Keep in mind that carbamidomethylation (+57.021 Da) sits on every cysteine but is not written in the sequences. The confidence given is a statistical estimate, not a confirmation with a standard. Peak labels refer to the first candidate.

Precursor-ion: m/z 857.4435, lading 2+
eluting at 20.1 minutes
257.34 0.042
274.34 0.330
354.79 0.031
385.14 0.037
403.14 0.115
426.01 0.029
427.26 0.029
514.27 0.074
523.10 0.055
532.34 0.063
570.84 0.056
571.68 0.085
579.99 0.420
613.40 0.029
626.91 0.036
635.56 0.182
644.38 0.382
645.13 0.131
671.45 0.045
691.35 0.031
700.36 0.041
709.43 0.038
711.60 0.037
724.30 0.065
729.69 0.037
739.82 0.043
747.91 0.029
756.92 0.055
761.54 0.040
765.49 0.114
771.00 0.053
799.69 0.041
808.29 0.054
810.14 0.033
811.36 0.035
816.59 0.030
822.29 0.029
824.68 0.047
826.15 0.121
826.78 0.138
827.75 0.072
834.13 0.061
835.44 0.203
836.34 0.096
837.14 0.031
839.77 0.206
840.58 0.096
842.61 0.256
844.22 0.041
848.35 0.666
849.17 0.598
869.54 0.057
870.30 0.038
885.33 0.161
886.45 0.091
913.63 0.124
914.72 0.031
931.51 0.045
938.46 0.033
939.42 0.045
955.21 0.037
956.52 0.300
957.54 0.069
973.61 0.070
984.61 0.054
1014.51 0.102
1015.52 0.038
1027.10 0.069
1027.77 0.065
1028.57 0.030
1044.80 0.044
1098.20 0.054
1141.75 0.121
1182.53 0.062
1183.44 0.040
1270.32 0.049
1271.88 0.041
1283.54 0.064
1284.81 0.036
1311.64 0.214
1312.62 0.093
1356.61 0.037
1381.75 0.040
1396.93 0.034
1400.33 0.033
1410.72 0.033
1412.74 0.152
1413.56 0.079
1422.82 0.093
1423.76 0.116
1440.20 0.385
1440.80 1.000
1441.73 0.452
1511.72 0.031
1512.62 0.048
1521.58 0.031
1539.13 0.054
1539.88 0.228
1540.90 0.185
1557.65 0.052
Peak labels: 274.34 y2 +VR | 403.14 y3 +E | 532.34 y4 +E | 973.61 y8 | 579.99 y10²⁺ +NA | 644.38 y11²⁺ +E | 765.49 y13²⁺ +LE | 427.26 b4 | 1182.53 b11 | 1311.64 b12 +E | 1440.80 b13 +E | 1539.88 b14 +V | 671.45 y5-NH3 | 869.54 y7-NH3 | 956.52 y8-NH3 | 635.56 y11-H2O²⁺ | 724.30 b7-NH3 | 811.36 b8-NH3 | 1422.82 b13-H2O | 1423.76 b13-NH3 | 1412.74 a13 | 848.35 p-H2O²⁺ | 957.54 y8-NH3 13C | 1183.44 b11 13C | 1312.62 b12 13C | 1441.73 b13 13C | 1540.90 b14 13C
Sequence: ALLEENASPTREEVR, 99%
PTMs: none | Elemental formula: C71H120N22O27 | Calculated mass: 1712.8693 Da | Precursor error: +1.8 ppm | Matched intensity: 51% | Residues whose order the peaks leave open: A1-L2, L3-E4, N6-A7, S8-R11

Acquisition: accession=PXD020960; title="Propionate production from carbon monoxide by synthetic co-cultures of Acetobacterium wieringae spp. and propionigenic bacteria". Species in the dataset: Acetobacterium wieringae and Anaerotignum neopropionicum DSM 3847. Cell pellets lysed in SDS buffer with sonication; 60 µg protein run shortly on SDS-PAGE, lane cut into four slices, reduced, alkylated, in-gel trypsin digested, C18 cleanup; nanoLC C18 reversed phase, LTQ-Orbitrap XL positive mode, data-dependent CID MS/MS, label-free quantitation. The sample: strain: Acetobacterium wieringae strain JM + Anaerotignum neopropionicum DSM 3847; material: cell pellet; treatment: carbon monoxide with 20 mM acetate; medium: basal medium with 1 mM formate, 0.1 g/L yeast extract, 20 mM acetate, CO/N2/CO2 (50:30:20) headspace; time: day 15; extract: SDS lysate, in-gel trypsin digest; fraction: gel slice 1. Digestion of the proteins employed trypsin. Fragmented by CID. Fragment tolerance: 0.5 m/z.